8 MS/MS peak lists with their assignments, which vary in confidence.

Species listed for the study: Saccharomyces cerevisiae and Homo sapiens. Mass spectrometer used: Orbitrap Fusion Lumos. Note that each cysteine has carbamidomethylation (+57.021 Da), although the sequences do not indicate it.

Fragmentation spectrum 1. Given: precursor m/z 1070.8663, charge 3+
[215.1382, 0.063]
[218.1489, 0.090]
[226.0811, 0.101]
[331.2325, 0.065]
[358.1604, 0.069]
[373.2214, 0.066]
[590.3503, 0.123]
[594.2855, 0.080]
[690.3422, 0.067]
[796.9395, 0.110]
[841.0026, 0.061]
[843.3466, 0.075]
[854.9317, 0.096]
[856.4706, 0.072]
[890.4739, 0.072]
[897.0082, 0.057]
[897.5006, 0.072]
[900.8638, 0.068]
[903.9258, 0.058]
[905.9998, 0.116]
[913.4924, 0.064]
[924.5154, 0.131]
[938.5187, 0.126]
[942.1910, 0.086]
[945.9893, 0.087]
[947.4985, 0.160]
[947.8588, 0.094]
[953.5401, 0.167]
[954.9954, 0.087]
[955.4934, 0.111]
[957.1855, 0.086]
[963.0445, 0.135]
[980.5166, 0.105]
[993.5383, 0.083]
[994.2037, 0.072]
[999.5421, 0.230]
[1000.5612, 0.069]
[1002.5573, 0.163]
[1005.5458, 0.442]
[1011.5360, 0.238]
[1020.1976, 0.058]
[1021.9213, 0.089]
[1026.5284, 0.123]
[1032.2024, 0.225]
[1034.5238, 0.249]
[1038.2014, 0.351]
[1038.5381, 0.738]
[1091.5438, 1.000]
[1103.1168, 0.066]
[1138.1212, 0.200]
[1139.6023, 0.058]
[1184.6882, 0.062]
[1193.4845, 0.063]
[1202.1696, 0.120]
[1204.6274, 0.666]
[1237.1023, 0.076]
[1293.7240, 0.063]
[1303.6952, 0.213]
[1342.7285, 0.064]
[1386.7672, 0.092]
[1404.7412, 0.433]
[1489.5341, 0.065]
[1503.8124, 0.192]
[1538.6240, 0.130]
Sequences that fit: {"S(+79.97)SSS(+79.97)VSLKAAEKPFKVTVIGSGNWGTTIAK": "long shot", "S(+79.97)SSSVS(+79.97)LKAAEKPFKVTVIGSGNWGTTIAK": "long shot", "S(+79.97)SS(+79.97)SVSLKAAEKPFKVTVIGSGNWGTTIAK": "long shot", "S(+79.97)S(+79.97)SSVSLKAAEKPFKVTVIGSGNWGTTIAK": "long shot"}
Measured neutral mass: 3209.577 Da
Explained peaks for the first candidate:
218.1489: y2
331.2325: y3
590.3503: y6
890.4739: y8
947.4985: y9
1034.5238: y10
1091.5438: y11
1204.6274: y12
1303.6952: y13
1404.7412: y14
1503.8124: y15
938.5187: y18^2+
1002.5573: y19^2+
1138.1212: y22^2+
1202.1696: y23^2+
957.1855: y27^3+
903.9258: b16^2+
1293.7240: y25-NH3^2+
854.9317: b16-H3PO4^2+
954.9954: b18-H3PO4^2+
1011.5360: b19-H3PO4^2+
1038.2014: precursor-H3PO4^3+
215.1382: internal TI
373.2214: internal KPF
955.4934: b18-H3PO4^2+ iso1
1038.5381: precursor-H3PO4^3+ iso1

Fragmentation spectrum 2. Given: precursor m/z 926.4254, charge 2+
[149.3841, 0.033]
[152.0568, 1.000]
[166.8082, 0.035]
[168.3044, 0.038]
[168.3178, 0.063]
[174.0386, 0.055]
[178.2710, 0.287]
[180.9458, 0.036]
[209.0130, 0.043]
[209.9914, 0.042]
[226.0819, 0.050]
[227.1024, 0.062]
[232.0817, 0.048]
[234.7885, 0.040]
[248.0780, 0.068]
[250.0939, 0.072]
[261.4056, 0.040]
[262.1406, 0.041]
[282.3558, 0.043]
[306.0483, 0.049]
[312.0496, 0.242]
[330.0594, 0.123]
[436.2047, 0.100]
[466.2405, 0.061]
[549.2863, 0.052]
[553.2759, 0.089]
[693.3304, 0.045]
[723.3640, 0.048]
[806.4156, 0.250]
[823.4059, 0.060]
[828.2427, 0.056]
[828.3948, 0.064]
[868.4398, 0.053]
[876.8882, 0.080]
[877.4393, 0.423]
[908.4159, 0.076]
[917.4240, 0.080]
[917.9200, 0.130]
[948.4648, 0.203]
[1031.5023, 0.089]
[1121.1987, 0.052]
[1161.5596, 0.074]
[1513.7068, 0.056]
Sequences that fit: no reliable match
Measured neutral mass: 1850.836 Da

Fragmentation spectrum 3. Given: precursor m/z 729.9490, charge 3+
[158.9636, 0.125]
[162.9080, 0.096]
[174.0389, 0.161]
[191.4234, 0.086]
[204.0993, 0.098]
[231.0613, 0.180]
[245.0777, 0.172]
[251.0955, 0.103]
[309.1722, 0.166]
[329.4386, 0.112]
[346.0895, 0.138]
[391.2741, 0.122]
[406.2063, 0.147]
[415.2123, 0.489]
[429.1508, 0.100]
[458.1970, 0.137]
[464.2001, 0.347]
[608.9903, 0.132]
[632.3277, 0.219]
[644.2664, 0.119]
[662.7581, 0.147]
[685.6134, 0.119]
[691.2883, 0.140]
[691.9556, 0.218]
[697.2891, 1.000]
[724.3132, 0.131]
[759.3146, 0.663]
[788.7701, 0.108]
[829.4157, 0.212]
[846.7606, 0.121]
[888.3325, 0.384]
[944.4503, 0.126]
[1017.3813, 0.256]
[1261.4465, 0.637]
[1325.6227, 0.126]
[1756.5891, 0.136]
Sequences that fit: no peptide assigned
Measured neutral mass: 2186.825 Da

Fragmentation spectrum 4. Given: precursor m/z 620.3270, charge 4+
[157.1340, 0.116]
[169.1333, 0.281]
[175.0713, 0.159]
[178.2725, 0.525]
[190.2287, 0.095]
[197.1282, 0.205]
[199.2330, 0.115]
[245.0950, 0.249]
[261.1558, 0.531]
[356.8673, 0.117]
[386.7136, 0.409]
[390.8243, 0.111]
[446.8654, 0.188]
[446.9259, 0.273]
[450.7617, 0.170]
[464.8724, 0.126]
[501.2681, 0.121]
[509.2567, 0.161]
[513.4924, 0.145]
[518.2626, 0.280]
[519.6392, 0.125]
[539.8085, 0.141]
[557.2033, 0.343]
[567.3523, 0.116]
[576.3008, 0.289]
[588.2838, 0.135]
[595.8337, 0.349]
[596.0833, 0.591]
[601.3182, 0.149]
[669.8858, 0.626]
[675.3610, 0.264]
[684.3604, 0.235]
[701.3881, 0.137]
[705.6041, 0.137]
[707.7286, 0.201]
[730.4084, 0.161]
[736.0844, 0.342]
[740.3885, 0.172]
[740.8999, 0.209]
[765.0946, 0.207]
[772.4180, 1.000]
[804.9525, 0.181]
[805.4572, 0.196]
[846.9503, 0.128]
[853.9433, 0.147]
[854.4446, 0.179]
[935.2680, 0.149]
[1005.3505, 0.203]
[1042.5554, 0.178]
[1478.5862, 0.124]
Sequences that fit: unknown
Measured neutral mass: 2477.279 Da

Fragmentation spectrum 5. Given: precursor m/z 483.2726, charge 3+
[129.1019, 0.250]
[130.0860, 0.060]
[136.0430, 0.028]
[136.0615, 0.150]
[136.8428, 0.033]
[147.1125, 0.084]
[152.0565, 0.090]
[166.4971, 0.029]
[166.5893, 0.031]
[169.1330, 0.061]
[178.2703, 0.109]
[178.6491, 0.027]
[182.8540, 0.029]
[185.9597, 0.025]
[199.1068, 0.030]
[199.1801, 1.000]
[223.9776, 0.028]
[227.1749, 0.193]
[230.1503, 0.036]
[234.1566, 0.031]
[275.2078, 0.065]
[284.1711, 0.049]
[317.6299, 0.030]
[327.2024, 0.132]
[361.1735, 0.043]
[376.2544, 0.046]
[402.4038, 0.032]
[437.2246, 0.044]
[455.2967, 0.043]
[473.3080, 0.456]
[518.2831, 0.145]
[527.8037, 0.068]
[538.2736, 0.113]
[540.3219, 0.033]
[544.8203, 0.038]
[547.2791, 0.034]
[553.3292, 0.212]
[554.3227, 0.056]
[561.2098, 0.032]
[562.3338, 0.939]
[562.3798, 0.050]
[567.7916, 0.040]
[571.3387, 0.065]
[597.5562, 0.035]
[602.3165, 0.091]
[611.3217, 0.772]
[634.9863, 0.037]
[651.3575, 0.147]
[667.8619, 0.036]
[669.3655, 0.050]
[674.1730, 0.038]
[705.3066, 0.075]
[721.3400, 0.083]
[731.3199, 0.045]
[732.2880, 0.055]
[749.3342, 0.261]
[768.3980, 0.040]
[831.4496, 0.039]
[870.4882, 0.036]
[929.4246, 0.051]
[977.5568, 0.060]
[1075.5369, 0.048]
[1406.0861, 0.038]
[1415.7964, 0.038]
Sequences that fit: {"LIPRNS(+79.97)TIPTKK": "likely", "LIPRNST(+79.97)IPTKK": "long shot"}
Measured neutral mass: 1446.796 Da
Explained peaks for the first candidate:
147.1125: y1
275.2078: y2
376.2544: y3
473.3080: y4
611.3217: y10^2+
667.8619: y11^2+
227.1749: b2
651.3575: b11^2+
129.1019: y1-H2O
130.0860: y1-NH3
455.2967: y4-H2O
562.3338: y10-H3PO4^2+
602.3165: y10-H2O^2+
199.1801: a2
199.1068: internal PT
230.1503: internal TK
327.2024: internal PTK
749.3342: internal PRNS(+79.97)TI

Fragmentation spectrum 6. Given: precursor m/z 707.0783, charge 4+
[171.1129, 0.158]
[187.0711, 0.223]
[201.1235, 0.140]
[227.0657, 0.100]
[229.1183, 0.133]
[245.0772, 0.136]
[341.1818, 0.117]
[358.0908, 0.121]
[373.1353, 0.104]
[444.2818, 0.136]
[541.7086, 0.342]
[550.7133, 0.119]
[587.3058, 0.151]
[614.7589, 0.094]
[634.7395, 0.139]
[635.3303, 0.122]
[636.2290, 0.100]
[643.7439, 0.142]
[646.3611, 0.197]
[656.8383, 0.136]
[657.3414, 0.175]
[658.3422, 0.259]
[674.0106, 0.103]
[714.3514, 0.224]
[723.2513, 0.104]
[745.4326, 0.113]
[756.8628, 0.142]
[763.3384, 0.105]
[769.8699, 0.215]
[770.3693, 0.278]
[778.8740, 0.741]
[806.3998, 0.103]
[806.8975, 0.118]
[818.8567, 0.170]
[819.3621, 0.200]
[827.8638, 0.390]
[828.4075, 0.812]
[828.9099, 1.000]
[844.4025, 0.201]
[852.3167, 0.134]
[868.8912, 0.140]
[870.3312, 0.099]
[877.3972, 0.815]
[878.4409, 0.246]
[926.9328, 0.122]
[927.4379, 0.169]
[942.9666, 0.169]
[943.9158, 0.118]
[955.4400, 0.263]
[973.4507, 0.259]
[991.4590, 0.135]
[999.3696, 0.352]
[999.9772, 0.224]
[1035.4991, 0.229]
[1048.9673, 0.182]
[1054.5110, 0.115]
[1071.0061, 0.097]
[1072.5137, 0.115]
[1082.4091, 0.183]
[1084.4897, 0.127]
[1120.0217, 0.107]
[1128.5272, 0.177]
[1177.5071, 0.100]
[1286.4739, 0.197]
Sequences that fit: no peptide assigned
Measured neutral mass: 2824.284 Da

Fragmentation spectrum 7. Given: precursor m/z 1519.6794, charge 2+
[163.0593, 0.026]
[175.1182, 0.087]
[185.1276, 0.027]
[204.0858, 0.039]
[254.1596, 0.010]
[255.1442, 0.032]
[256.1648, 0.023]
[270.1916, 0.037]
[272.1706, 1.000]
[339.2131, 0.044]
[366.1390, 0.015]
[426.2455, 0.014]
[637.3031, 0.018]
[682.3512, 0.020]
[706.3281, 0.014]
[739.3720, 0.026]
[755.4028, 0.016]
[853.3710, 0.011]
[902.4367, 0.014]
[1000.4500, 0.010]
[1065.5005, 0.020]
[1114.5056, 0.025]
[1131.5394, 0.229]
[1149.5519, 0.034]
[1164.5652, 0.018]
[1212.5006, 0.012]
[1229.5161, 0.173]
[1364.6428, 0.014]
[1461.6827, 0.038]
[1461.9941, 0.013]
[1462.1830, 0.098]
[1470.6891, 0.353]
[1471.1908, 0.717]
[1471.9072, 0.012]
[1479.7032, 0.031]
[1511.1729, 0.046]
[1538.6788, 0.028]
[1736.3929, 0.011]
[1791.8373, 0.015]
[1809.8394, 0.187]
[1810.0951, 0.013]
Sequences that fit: {"RLS(+79.97)SLSEFNDPFSNAEVYYGPPTDPR": "very likely", "RLSS(+79.97)LSEFNDPFSNAEVYYGPPTDPR": "long shot"}
Mods: phosphorylation on S3
Calculated mass: 3037.3495 Da
Measured neutral mass: 3037.344 Da
Explained peaks for the first candidate:
175.1182: y1
272.1706: y2
682.3512: y6
739.3720: y7
902.4367: y8
1065.5005: y9
1164.5652: y10
1364.6428: y12
1809.8394: y16
270.1916: b2
637.3031: b5
853.3710: b7
1000.4500: b8
1229.5161: b10
254.1596: y2-H2O
255.1442: y2-NH3
1791.8373: y16-H2O
339.2131: b3-H3PO4
426.2455: b4-H3PO4
706.3281: b6-H2O
755.4028: b7-H3PO4
1131.5394: b10-H3PO4
1212.5006: b10-NH3
1470.6891: precursor-H3PO4^2+
1511.1729: precursor-NH3^2+
1471.1908: precursor-H3PO4^2+ iso1

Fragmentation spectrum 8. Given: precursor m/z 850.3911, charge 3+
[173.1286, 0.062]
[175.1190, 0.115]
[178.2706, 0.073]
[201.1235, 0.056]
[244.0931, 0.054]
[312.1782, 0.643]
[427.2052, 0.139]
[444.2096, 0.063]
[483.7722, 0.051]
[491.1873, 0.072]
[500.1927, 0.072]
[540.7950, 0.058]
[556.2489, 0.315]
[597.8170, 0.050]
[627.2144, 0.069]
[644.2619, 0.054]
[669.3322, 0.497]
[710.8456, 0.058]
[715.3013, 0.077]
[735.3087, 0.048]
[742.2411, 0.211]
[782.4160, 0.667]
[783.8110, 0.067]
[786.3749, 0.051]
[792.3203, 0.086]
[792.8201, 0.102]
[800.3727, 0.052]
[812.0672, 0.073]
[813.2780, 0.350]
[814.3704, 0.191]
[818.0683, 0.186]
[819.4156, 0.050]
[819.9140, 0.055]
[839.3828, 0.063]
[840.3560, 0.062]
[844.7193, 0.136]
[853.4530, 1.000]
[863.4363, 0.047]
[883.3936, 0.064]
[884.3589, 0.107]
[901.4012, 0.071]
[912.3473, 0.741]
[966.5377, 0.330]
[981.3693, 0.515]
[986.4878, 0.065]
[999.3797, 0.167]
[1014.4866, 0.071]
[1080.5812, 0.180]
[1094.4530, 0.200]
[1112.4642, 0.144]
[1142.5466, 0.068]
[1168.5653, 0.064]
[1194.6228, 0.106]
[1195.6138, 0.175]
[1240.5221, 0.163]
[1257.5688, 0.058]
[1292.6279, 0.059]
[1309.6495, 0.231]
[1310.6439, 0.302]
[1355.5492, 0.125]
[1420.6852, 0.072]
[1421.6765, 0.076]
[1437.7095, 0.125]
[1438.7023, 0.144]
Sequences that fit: {"SRS(+79.97)TDDAVSLQDNNLALLEDHR": "toss-up", "SRST(+79.97)DDAVSLQDNNLALLEDHR": "long shot", "S(+79.97)RSTDDAVSLQDNNLALLEDHR": "long shot"}
Measured neutral mass: 2548.151 Da
Explained peaks for the first candidate:
175.1190: y1
312.1782: y2
427.2052: y3
556.2489: y4
669.3322: y5
782.4160: y6
853.4530: y7
966.5377: y8
483.7722: y8^2+
1080.5812: y9
540.7950: y9^2+
1194.6228: y10
597.8170: y10^2+
1309.6495: y11
1437.7095: y12
819.4156: y14^2+
627.2144: b5
742.2411: b6
813.2780: b7
912.3473: b8
999.3797: b9
500.1927: b9^2+
1112.4642: b10
1240.5221: b11
1355.5492: b12
792.3203: b14^2+
1292.6279: y11-NH3
1420.6852: y12-NH3
710.8456: y12-NH3^2+
644.2619: b6-H3PO4
715.3013: b7-H3PO4
814.3704: b8-H3PO4
901.4012: b9-H3PO4
981.3693: b9-H2O
491.1873: b9-H2O^2+
1014.4866: b10-H3PO4
1094.4530: b10-H2O
1142.5466: b11-H3PO4
1257.5688: b12-H3PO4
783.8110: b14-NH3^2+
840.3560: b15-NH3^2+
884.3589: a8
844.7193: precursor-NH3^3+
173.1286: internal SL-CO
201.1235: internal SL
244.0931: internal QD
444.2096: internal SLQD
792.8201: b14^2+ iso1
819.9140: y14^2+ iso1
1310.6439: y11 iso1
1421.6765: y12-NH3 iso1
1438.7023: y12 iso1